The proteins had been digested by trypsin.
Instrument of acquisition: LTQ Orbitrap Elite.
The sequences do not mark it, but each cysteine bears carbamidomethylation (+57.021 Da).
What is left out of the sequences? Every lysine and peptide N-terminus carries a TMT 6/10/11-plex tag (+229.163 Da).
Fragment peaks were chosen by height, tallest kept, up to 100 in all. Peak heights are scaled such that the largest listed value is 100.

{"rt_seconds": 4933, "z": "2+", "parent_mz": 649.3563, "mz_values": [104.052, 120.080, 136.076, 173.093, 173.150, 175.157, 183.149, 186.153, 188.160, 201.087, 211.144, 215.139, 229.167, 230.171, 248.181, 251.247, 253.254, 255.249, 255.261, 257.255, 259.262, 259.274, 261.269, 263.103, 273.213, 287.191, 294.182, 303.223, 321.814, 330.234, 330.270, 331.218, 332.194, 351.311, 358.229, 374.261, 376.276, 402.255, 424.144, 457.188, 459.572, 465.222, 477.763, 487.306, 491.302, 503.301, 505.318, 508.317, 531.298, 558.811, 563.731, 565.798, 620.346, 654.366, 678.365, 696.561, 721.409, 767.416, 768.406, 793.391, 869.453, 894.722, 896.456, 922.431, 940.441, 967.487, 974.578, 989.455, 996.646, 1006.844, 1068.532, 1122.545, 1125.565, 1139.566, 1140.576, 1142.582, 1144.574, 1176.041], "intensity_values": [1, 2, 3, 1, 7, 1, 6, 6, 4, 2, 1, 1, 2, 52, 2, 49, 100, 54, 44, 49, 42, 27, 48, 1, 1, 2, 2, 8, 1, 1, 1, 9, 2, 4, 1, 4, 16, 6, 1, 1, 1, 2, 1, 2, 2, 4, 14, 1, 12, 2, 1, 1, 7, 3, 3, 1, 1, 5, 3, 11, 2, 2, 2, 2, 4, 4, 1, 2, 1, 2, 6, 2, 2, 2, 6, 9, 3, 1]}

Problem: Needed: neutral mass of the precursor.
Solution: 1296.698 Da. Working: subtract the proton mass 1.00728 from the m/z, then multiply by 2.

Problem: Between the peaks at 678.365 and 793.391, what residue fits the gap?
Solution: It works out to 115.026, which fits aspartate (D) (residue mass 115.027).

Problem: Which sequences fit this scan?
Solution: TAEFDEK [confident]

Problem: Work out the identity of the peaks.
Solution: y1 (376.28), y2 (505.32), y3 (620.35), y4 (767.42), y5 (896.46), y6 (967.49), b1 (331.22), b2 (402.26), b3 (531.30), b4 (678.37), b5 (793.39), b6 (922.43), y2-H2O (487.31), a1 (303.22), a2 (374.26), a3 (503.30), imm F (120.08), cleaved tag (230.17)

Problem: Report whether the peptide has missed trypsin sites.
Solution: Count: 0.